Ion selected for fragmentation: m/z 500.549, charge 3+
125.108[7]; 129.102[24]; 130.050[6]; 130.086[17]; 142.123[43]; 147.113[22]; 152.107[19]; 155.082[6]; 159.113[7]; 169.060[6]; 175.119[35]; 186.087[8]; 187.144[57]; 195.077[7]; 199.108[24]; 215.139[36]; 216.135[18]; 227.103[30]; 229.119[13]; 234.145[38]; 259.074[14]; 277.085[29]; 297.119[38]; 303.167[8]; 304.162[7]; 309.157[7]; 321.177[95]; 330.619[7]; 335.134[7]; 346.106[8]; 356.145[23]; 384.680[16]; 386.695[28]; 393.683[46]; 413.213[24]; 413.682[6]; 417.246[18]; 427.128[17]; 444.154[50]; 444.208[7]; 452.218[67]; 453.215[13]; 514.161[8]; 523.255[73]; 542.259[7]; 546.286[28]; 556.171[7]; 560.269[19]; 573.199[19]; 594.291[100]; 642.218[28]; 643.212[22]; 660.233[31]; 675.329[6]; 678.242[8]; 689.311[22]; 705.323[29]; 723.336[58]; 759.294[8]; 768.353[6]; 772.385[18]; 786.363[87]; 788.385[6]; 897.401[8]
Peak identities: y1 (147.113), y2 (234.145), y3 (321.177), y4 (452.218), y5 (523.255), y6 (594.291), y7 (723.336), b6 (678.242), y1-H2O (129.102), y1-NH3 (130.086), y2-H2O (216.135), y3-H2O (303.167), y7-H2O (705.323), b2-H2O (169.060), b3-H2O (297.119), b4-H2O (444.154), b5-H2O (573.199), b6-H2O (660.233), b7-H2O (759.294), internal GQ (186.087), internal VE (229.119), internal M(+15.99)E-H2O (259.074), internal M(+15.99)E (277.085)
Suggested sequence: EGQM(+15.99)ESVEAAMSSK [high]
PTMs: oxidation on M4; Calculated monoisotopic mass: 1498.6280 Da; Matched intensity: 50%; Protein's organism: Homo sapiens; Stretches of unproven order: E1-S6

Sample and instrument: Organism(s): Homo sapiens. Cleavage enzyme: trypsin. Tandem mass spectra were obtained by HCD.